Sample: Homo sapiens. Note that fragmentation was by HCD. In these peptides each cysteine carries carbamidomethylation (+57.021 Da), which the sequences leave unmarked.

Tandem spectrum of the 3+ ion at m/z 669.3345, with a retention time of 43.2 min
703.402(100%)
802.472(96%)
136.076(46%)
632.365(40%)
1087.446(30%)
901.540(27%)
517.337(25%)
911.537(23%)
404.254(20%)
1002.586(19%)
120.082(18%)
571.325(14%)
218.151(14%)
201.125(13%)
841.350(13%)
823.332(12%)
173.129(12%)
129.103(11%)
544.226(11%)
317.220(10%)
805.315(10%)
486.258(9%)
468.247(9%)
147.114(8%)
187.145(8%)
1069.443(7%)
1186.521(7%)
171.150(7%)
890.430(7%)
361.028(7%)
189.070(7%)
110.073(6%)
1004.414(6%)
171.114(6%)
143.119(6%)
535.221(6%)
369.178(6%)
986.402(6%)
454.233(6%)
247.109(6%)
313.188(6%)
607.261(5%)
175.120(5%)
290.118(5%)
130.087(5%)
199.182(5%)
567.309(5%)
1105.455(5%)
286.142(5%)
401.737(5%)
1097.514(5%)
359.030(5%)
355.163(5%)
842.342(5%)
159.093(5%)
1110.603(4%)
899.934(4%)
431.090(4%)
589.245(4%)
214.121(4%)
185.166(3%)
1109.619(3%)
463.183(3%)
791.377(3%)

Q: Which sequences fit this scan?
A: MGTSTFSEYTVVADISVAK (99%)

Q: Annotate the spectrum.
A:
120.082	immonium F
129.103	y1-18
130.087	y1-17
136.076	immonium Y
143.119	int(VA-28)
147.114	y1
171.114	int(VA)
189.070	b2
201.125	y2-17
218.151	y2
286.142	int(VAD)
290.118	b3
317.220	y3
401.737	y8(2+)
404.254	y4
517.337	y5
607.261	b6-18
632.365	y6
703.402	y7
802.472	y8
823.332	b8-18
841.350	b8
901.540	y9
986.402	b9-18
1002.586	y10
1004.414	b9
1087.446	b10-18
1105.455	b10
1186.521	b11-18

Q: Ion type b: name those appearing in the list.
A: b2, b3, b8, b9 and b10.

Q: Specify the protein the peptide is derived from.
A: Alcohol dehydrogenase class-3 (ADH5, P11766), residues 141 to 159.

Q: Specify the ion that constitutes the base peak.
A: Ion: y7. m/z: 703.402. Corresponds to the last 7 residues (ADISVAK), charge 1+.